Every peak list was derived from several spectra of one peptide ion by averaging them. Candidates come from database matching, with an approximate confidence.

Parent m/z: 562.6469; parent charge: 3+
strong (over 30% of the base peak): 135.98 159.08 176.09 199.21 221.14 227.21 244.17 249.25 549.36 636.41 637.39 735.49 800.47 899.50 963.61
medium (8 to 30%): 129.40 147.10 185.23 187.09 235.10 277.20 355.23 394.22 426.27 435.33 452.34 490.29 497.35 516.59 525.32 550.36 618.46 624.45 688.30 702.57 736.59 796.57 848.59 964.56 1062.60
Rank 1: FTYLVVDIVSPPHAK
Chance of being right: 99%
Chemical formula: C81H124N18O21 | Calculated monoisotopic mass: 1684.9188 Da | Order not shown by the fragments: F1-T2, Y3-L4, H13-A14
Labelled peaks:
135.98 → imm Y
147.10 → y1
221.14 → a2
249.25 → b2
355.23 → y3
394.22 → b3-H2O
435.33 → y4-NH3
452.34 → y4
497.35 → a4
525.32 → b4
549.36 → y5
550.36 → y5 iso1
624.45 → b5
636.41 → y6
637.39 → y6 iso1
735.49 → y7
736.59 → y7 iso1
848.59 → y8
963.61 → y9
964.56 → y9 iso1
1062.60 → y10

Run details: The sample was prepared from Zea mays. Fragmentation method: HCD. Fragment tolerance: 0.5 m/z.